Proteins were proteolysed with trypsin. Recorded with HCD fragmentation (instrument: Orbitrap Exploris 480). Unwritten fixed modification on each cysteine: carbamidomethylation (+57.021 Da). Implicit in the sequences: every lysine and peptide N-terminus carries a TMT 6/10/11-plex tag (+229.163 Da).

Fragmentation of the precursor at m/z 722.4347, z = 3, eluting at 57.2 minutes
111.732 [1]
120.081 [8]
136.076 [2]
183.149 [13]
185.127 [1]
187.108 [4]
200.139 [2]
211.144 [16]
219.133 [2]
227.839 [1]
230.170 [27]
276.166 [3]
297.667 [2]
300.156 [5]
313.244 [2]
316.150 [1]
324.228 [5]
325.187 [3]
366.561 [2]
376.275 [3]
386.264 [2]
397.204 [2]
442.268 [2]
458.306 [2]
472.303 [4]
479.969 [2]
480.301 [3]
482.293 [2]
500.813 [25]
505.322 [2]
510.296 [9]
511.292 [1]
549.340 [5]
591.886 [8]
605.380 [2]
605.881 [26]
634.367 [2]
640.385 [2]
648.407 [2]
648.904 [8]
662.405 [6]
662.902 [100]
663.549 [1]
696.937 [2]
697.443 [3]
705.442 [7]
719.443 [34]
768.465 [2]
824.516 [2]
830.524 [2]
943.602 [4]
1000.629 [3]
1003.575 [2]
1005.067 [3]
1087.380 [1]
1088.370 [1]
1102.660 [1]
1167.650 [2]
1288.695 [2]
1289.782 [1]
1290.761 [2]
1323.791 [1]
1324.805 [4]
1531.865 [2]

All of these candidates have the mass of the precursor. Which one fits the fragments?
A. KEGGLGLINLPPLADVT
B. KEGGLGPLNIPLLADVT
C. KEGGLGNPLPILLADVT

B, peptide KEGGLGPLNIPLLADVT.

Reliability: confident, 99%
Fragment assignments:
mz,ion
662.90,b9++
719.44,b10++
230.17,whole tag
605.88,b8++
500.81,b6++
211.14,int(PL)
183.15,int(PL-CO)
510.30,int(PLLAD)
549.34,b7++
300.16,int(LAD)
324.23,int(IPL)
1324.81,b9
943.60,b5
472.30,b5++
1000.63,b6
325.19,int(PLN)
219.13,y2
824.52,b12++
648.41,int(PLNIPL)
830.52,b4
316.15,y3-H2O
185.13,int(LA)